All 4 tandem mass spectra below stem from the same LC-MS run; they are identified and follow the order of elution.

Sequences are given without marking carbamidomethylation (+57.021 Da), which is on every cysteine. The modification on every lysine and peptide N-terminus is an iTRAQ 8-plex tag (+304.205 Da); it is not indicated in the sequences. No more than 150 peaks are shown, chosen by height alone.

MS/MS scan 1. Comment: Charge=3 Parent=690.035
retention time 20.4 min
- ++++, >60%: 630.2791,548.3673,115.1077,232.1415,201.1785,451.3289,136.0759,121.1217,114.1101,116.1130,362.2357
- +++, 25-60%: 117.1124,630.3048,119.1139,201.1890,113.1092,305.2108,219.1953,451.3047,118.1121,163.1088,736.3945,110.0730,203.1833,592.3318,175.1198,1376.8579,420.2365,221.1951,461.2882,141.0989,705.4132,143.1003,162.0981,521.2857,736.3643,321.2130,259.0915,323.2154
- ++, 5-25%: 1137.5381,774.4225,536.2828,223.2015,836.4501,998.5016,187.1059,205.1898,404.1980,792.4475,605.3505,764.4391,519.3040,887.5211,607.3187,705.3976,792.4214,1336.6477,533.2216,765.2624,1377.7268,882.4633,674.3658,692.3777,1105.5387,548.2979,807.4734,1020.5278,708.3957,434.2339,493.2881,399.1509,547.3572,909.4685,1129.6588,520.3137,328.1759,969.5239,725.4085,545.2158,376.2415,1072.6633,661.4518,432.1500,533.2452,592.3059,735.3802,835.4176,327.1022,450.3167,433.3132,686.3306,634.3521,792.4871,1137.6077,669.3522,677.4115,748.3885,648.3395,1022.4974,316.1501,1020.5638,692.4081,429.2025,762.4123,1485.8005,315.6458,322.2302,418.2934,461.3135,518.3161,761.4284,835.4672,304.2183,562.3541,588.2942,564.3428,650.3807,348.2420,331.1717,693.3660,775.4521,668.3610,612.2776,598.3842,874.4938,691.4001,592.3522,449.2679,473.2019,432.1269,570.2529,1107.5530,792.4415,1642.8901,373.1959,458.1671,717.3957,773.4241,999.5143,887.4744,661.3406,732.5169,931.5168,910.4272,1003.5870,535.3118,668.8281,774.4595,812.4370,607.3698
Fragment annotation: 113.1092: reporter ion; 114.1101: reporter ion; 115.1077: reporter ion; 116.1130: reporter ion; 117.1124: reporter ion; 118.1121: reporter ion; 119.1139: reporter ion; 121.1217: reporter ion; 305.2108: whole tag; 420.2365: b1; 493.2881: a2; 521.2857: b2; 548.3673: y2; 592.3318: b3; 661.4518: y3; 677.4115: a4; 705.4132: b4; 764.4391: a5; 774.4225: y12++; 792.4475: b5; 887.5211: b6-H2O; 1020.5638: b7; 1336.6477: b10
Putative peptide: DTALSIDSNDAIPK
ID confidence: 90%
Modified residues: only the fixed ones

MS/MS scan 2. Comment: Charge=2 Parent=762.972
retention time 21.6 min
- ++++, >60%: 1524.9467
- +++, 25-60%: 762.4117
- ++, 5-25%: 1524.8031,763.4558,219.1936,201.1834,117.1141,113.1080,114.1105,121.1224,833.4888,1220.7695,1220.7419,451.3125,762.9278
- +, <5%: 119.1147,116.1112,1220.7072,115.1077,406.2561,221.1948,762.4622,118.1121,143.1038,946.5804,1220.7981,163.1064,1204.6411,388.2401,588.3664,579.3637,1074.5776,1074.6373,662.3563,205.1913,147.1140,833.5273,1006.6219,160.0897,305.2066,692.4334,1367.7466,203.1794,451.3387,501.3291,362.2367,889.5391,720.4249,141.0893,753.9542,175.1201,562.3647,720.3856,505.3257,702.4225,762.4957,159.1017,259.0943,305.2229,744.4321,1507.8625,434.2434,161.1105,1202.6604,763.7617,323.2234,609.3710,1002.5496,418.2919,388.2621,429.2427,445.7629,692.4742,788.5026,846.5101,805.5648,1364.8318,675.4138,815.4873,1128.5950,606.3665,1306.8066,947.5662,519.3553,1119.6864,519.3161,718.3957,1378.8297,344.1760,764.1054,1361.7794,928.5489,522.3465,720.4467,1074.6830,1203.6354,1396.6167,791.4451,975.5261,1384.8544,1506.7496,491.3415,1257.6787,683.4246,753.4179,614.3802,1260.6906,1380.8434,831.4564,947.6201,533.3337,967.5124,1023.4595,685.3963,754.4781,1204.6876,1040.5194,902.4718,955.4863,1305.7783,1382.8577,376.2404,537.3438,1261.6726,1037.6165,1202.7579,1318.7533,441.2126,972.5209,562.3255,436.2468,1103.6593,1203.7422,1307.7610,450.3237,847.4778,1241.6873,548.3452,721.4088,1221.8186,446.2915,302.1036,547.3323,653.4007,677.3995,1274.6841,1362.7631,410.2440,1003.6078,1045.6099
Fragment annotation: 113.1080: reporter ion; 114.1105: reporter ion; 115.1077: reporter ion; 116.1112: reporter ion; 117.1141: reporter ion; 118.1121: reporter ion; 119.1147: reporter ion; 121.1224: reporter ion; 406.2561: b1; 451.3125: y1; 491.3415: a2; 501.3291: b2-H2O; 579.3637: y2; 588.3664: b3-H2O; 606.3665: b3; 692.4742: y3; 702.4225: b4-H2O; 720.4249: b4; 754.4781: parent-NH3++; 788.5026: y4-NH3; 815.4873: b5-H2O; 833.4888: b5; 946.5804: b6; 1006.6219: y6; 1074.6373: b7; 1119.6864: y7; 1524.9467: parent
Putative peptide: TLSNLIQK
ID confidence: 90%
Modified residues: only the fixed ones

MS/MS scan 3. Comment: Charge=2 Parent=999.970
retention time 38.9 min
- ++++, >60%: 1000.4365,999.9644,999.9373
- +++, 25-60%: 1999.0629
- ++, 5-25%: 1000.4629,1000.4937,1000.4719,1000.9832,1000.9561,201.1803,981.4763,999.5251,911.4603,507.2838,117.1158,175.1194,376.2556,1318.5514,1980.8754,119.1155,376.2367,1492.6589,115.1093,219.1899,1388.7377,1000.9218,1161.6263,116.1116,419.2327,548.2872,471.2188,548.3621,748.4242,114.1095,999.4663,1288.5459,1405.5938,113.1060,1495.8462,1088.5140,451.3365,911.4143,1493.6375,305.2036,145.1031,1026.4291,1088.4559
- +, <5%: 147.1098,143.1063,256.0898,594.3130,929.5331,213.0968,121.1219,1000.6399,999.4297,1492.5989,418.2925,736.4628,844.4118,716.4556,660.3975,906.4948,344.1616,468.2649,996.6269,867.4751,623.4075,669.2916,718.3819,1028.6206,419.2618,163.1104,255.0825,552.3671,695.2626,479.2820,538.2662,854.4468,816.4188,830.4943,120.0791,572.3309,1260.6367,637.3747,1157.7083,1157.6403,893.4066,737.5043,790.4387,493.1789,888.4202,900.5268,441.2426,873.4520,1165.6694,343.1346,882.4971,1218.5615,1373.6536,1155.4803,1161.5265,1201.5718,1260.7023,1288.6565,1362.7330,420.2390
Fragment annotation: 113.1060: reporter ion; 114.1095: reporter ion; 115.1093: reporter ion; 116.1116: reporter ion; 117.1158: reporter ion; 119.1155: reporter ion; 121.1219: reporter ion; 175.1194: y1; 376.2556: b1; 419.2327: y3; 420.2390: y3 M+1; 479.2820: a2; 507.2838: b2; 548.2872: y4; 594.3130: b3; 816.4188: a5; 844.4118: b5; 893.4066: y7-H2O; 911.4143: y7; 1026.4291: y8; 1088.4559: b7; 1155.4803: y9; 1288.5459: b9; 1318.5514: y10; 1405.5938: y11; 1492.5989: y12
Putative peptide: AMSSYEDEAYEIMR
ID confidence: 99%
Modified residues: only the fixed ones

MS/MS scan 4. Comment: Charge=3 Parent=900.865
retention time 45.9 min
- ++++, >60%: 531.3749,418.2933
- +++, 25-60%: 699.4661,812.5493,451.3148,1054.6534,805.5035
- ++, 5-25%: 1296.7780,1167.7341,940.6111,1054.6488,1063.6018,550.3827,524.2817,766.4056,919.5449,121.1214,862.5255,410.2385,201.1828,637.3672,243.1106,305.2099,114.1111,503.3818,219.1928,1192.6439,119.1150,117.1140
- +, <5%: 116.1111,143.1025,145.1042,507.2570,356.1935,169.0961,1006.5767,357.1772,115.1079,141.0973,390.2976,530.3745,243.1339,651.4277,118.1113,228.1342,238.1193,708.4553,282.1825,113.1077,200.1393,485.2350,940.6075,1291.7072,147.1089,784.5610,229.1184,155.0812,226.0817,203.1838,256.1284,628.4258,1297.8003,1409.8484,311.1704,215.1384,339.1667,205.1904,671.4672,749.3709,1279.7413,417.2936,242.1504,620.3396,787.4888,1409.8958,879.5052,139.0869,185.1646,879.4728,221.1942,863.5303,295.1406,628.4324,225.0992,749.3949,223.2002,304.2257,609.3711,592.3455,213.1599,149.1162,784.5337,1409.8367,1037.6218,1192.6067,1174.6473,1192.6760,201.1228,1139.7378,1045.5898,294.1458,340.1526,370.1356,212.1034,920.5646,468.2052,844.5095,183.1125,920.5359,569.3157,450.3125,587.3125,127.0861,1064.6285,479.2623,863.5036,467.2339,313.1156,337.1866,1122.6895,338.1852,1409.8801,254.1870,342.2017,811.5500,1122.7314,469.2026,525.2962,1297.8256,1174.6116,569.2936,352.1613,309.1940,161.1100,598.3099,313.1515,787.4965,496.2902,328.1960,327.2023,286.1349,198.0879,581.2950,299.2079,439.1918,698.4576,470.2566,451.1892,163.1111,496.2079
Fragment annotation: 113.1077: reporter ion; 114.1111: reporter ion; 115.1079: reporter ion; 116.1111: reporter ion; 117.1140: reporter ion; 118.1113: reporter ion; 119.1150: reporter ion; 121.1214: reporter ion; 127.0861: int. GP-CO; 155.0812: int. GP; 169.0961: int. PA; 183.1125: int. TV-H2O; 185.1646: int. IV-CO; 200.1393: int. NI-CO; 201.1228: int. TV; 212.1034: int. GGP; 213.1599: int. IV; 215.1384: int. IE-CO; 228.1342: int. NI; 229.1184: int. VE; 238.1193: int. PGT-H2O; 242.1504: int. IQ; 243.1339: int. IE; 256.1284: int. PGT; 305.2099: whole tag; 313.1515: int. GPGT; 339.1667: int. NIE-H2O; 342.2017: int. EIV; 356.1935: int. IQN; 357.1772: int. NIE; 390.2976: a1; 410.2385: int. PAIQ; 418.2933: b1; 451.3148: y1; 470.2566: int. NIEI; 485.2350: int. QNIE; 503.3818: a2; 524.2817: int. PAIQN; 531.3749: b2; 550.3827: y2; 628.4324: b3; 637.3672: int. PAIQNI; 651.4277: y3; 671.4672: a4; 699.4661: b4; 708.4553: y4; 787.4888: y5-H2O; 805.5035: y5; 812.5493: b5; 844.5095: y6-H2O; 862.5255: y6; 863.5303: y6 M+1; 919.5449: y7; 940.6111: b6; 1006.5767: y8; 1037.6218: b7-NH3; 1045.5898: y9-H2O; 1054.6534: b7; 1063.6018: y9; 1139.7378: a8; 1167.7341: b8; 1192.6439: y10; 1279.7413: b9-NH3; 1291.7072: y11; 1296.7780: b9; 1409.8484: b10
Putative peptide: LIPAIQNIEIVEGSGGPGTVK
ID confidence: 99%
Modified residues: only the fixed ones

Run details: organism=Arachis hypogaea. Experimental condition: run type: fraction series; material: shell; extract: high-pH reversed-phase peptide fraction; itraq channels: mixed treatment conditions. The peptides come from proteins digested with trypsin. Tandem mass spectra were obtained on TripleTOF 5600.